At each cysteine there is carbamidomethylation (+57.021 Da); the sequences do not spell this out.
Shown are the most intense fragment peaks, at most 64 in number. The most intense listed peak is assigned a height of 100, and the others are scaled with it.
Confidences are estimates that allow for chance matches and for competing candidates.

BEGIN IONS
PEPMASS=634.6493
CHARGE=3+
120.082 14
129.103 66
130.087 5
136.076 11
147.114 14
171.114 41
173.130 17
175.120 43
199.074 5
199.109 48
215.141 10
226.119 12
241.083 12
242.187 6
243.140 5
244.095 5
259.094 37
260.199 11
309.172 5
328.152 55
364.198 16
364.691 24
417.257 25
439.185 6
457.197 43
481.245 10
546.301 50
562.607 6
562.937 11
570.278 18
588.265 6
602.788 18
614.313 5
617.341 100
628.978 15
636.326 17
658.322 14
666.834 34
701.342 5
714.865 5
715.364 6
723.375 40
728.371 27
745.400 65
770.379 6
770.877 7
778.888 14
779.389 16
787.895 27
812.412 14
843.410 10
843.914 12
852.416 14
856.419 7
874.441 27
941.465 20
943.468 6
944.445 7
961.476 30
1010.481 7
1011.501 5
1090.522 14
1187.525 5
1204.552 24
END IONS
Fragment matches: 175.120 is y1 | 417.257 is y3 | 546.301 is y4 | 617.341 is y5 | 309.172 is y5^2 | 745.400 is y6 | 874.441 is y7 | 961.476 is y8 | 481.245 is y8^2 | 1090.522 is y9 | 1204.552 is y10 | 602.788 is y10^2 | 666.834 is y11^2 | 723.375 is y12^2 | 787.895 is y13^2 | 852.416 is y14^2 | 199.109 is b2 | 328.152 is b3 | 457.197 is b4 | 570.278 is b5 | 812.412 is b7 | 941.465 is b8 | 728.371 is y6-NH3 | 364.198 is y6-H2O^2 | 364.691 is y6-NH3^2 | 856.419 is y7-H2O | 943.468 is y8-H2O | 944.445 is y8-NH3 | 1187.525 is y10-NH3 | 658.322 is y11-NH3^2 | 714.865 is y12-NH3^2 | 778.888 is y13-H2O^2 | 779.389 is y13-NH3^2 | 843.410 is y14-H2O^2 | 843.914 is y14-NH3^2 | 439.185 is b4-H2O | 1010.481 is b9-H2O | 171.114 is a2 | 628.978 is prec-NH3^3 | 241.083 is int EE-H2O | 242.187 is int LK | 244.095 is int NE | 259.094 is int EE | 715.364 is y12-NH3^2+i
Best match: (+27.99)-GLEELKNESEQAENKR
Posterior probability: 90%
Modifications: formylation on the N-terminus
Formula: C77H128N24O32
Mass error: +7.0 ppm
Bonds covered: 13 of 15
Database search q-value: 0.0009
Observed mass: 1900.926 Da
Residues whose order the peaks leave open: G1-L2, N14-K15

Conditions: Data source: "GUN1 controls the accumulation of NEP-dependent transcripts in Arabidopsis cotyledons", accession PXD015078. Species: Arabidopsis thaliana. Conditions of this sample: strain: Col-0; genotype: wild type; material: seedlings (cotyledons); treatment: lincomycin; time: 6 days after sowing; extract: soluble protein fraction. Peptides were generated by digestion with trypsin. Acquisition was done on Q Exactive.